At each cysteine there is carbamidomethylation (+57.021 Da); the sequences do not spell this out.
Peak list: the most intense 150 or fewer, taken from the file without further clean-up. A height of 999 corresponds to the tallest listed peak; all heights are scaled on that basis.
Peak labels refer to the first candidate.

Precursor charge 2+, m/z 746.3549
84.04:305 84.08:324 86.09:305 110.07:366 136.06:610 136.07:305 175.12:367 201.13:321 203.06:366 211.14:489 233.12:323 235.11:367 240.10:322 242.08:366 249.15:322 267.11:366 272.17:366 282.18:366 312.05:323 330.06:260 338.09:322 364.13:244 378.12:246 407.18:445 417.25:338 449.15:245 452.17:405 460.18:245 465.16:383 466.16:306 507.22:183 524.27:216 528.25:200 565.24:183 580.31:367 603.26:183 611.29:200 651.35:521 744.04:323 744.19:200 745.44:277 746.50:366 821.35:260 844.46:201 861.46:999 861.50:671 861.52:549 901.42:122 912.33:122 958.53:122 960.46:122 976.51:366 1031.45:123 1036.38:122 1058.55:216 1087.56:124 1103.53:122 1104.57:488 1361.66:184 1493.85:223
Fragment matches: y(1) at 175.12, y(3) at 417.25, y(4) at 580.31, y(5) at 651.35, y(7) at 861.50, y(8) at 976.51, y(9) at 1104.57, y(7)-17 at 844.46, y(9)-17 at 1087.56, b(3)-18 at 242.08, internal PLA at 282.18, imm. L/I at 86.09, imm. Y at 136.07
Plausible peptides:
  DSGQQDPLAYLER [confident]
Theoretical neutral mass: 1490.7001 Da; Precursor error: -3.3 ppm; Share of listed intensity explained: 26%; Bond coverage: 7 of 12; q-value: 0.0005; Precursor neutral mass: 1490.695 Da; Order taken from the database: D1-Q4, P7-L8, L11-E12

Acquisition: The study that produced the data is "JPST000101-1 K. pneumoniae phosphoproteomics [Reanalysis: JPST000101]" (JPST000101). Organism: Klebsiella pneumoniae. Conditions of this sample: extract: phosphopeptide enrichment. Digest: trypsin. Data were collected on TripleTOF 5600.